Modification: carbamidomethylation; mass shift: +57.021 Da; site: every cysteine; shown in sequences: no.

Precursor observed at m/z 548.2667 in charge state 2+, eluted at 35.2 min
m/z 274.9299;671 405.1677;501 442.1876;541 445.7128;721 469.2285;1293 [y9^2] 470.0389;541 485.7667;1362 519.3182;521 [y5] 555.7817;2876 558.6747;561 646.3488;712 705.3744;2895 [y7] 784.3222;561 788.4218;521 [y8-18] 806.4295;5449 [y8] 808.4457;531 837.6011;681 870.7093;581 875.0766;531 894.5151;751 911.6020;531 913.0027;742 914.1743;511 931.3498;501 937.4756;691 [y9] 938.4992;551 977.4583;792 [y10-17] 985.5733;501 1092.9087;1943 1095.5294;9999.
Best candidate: TGMTGEATTVK (prob. 90%)
Modified residues: none; Formula: C44H78N12O18S; Theoretical neutral mass: 1094.5278 Da; Error: -8.1 ppm; Cleavages seen: 4 of 10; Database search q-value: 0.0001; Protein: Small ribosomal subunit protein eS28 (rps28e, A0A1N5VET0); Location: 17-27; Species: Cuniculiplasma divulgatum

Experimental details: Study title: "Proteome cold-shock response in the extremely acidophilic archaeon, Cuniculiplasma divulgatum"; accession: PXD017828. organism=Cuniculiplasma divulgatum. Sample conditions: strain: S5 (JCM 30642T); material: cells; medium: modified DSMZ medium 88. Proteolysis: trypsin.